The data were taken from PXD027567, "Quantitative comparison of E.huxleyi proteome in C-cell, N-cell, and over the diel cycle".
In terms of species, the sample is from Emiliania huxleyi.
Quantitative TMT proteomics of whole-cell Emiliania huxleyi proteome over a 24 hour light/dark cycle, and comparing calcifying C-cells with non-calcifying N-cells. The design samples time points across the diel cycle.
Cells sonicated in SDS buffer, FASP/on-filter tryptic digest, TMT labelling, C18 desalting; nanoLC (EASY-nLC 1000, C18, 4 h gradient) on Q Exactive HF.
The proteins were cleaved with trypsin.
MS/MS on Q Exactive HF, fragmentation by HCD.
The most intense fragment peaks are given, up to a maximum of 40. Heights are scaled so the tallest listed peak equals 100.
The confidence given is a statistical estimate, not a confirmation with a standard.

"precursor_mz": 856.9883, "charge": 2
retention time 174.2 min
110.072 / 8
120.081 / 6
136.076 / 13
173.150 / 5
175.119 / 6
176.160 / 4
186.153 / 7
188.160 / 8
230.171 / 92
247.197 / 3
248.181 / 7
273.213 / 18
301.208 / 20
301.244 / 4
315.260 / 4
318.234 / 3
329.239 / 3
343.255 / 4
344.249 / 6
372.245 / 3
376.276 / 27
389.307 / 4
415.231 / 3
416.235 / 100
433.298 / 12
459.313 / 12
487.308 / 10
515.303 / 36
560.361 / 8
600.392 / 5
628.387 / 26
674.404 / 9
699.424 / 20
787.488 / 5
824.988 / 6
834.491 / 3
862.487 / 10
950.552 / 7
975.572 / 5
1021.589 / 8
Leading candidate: [TMT6plex]-ADVIAYLNTM[Oxidation]K[TMT6plex]
Estimated confidence: 99%
Alternatives: none
Calculated mass: 1711.9584 Da; Error: +2.1 ppm; Matched intensity: 81%; Bond coverage: 8 of 10
Ions assigned:
immonium Y: 136.076
cleaved tag: 230.171
a1: 273.213
b1: 301.208
y1: 376.276
b2: 416.235
y2-CH4SO: 459.313
a3: 487.308
b3: 515.303
y3-CH4SO: 560.361
a4: 600.392
b4: 628.387
y4-CH4SO: 674.404
b5: 699.424
y5-CH4SO: 787.488
p-CH4SO++: 824.988
a6: 834.491
b6: 862.487
y6-CH4SO: 950.552
b7: 975.572
y7-CH4SO: 1021.589